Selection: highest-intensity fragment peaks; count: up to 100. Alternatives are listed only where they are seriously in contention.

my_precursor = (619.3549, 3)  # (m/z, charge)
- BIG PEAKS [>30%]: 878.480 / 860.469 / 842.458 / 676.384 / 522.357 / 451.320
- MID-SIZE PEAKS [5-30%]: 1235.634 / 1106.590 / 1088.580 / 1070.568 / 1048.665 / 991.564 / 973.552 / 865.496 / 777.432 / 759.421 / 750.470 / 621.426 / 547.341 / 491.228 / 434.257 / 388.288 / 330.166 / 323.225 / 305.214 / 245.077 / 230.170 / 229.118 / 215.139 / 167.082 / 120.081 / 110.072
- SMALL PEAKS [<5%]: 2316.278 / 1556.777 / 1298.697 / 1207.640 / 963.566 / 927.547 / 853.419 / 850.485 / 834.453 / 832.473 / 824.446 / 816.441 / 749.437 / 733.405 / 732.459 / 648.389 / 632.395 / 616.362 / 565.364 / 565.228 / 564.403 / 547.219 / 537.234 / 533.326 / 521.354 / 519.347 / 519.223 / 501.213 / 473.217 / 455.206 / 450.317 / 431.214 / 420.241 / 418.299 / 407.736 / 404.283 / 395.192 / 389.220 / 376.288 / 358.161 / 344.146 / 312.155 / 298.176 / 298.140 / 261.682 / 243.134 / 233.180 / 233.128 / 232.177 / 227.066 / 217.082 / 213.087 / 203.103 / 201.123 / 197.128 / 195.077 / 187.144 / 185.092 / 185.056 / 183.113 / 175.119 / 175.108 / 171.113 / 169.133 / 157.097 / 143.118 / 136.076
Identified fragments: 451.320 y_1 +K[TMTpro], 522.357 y_2 +A, 261.682 y_2++, 621.426 y_3 +V, 750.470 y_4 +E, 865.496 y_5 +D, 434.257 b_1 +[TMTpro]-E, 547.341 b_2 +L, 676.384 b_3 +E, 777.432 b_4 +T, 878.480 b_5 +T, 991.564 b_6 +L, 1106.590 b_7 +D, 1235.634 b_8 +E, 732.459 y_4-H2O, 759.421 b_4-H2O, 860.469 b_5-H2O, 973.552 b_6-H2O, 1088.580 b_7-H2O, 519.347 a_2, 648.389 a_3, 749.437 a_4, 850.485 a_5, 963.566 a_6, 1207.640 a_8, 143.118 internal-VA-CO, 171.113 internal-VA, 175.108 internal-TT-CO, 185.092 internal-TT-H2O, 187.144 internal-TL-CO, 197.128 internal-TL-H2O, 201.123 internal-LD-CO, 203.103 internal-TT, 215.139 internal-TL, 217.082 internal-DE-CO, 227.066 internal-DE-H2O, 229.118 internal-LD, 243.134 internal-LE, 245.077 internal-DE, 312.155 internal-TLD-H2O, 330.166 internal-TLD, 344.146 internal-DEV, 358.161 internal-LDE, 431.214 internal-TTLD, 305.214 whole tag
Best hit: [TMTpro]-ELETTLDEVAK[TMTpro]
Conf.: 99%
Modified residues: a TMTpro tag on the N-terminus and a TMTpro tag on K11 | Elemental formula: C69[13C]14H140N14[15N]4O28 | Monoisotopic mass: 1855.0436 Da | Precursor mass error: -0.4 ppm | Share of listed intensity explained: 74% | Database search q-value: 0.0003 | Protein match: Methionine aminopeptidase 2 (METAP2, A0A9F2PMA7) | Position in protein: 62-72 | Species: Python bivittatus | Neutral mass: 1855.043 Da

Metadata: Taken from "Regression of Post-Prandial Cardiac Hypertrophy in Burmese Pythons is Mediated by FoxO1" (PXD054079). The sample material stems from Python bivittatus. Experimental condition: material: heart ventricle tissue; mixed: pooled feeding timepoints (TMT multiplex). Protease: trypsin. Instrument: Q Exactive HF-X. The software merged each recognised isotope cluster into one peak at charge 1.